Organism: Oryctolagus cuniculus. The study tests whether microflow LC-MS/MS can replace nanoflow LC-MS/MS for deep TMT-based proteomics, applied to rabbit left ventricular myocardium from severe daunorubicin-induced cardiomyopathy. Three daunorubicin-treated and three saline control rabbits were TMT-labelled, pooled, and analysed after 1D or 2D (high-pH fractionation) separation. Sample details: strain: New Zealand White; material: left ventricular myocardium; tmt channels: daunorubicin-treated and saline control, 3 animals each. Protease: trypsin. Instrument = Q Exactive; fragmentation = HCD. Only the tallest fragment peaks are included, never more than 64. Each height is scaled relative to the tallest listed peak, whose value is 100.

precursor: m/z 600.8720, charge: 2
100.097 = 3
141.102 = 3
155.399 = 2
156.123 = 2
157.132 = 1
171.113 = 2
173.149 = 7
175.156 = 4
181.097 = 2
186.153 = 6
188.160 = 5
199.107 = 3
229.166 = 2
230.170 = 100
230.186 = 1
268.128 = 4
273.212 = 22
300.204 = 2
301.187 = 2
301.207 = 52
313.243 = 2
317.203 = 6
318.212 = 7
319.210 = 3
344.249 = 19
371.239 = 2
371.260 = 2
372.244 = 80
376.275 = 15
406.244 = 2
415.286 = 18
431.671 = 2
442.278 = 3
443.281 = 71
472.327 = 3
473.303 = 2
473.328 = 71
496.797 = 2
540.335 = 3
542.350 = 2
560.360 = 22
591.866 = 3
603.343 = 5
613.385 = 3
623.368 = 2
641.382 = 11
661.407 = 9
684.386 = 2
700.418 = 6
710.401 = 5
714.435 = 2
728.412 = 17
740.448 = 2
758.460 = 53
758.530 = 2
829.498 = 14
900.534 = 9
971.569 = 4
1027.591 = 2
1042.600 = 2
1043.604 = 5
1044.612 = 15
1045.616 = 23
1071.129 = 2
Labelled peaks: int(PT-CO) at 171.113; int(PT-H2O) at 181.097; int(PT) at 199.107; cleaved tag at 230.170; a1 at 273.212; b1 at 301.207; a2 at 344.249; b2 at 372.244; y1 at 376.275; y6-H2O++ at 406.244; a3 at 415.286; b3 at 443.281; y2 at 473.328; b4 at 540.335; y3-H2O at 542.350; y3 at 560.360; parent-H2O++ at 591.866; a5 at 613.385; b5-H2O at 623.368; b5 at 641.382; y4 at 661.407; a6 at 700.418; b6-H2O at 710.401; b6 at 728.412; y5-H2O at 740.448; y5 at 758.460; y6 at 829.498; y7 at 900.534
Candidate: (tmt)-AAAPTSPK(tmt)
Confidence: 0.99
Mass error: +1.2 ppm
Backbone bonds with an ion: 7 of 7
Source protein: Xin actin binding repeat containing 1 (XIRP1, G1U037)
Protein's organism: Oryctolagus cuniculus
Precursor neutral mass: 1199.729 Da
Order not shown by the fragments: none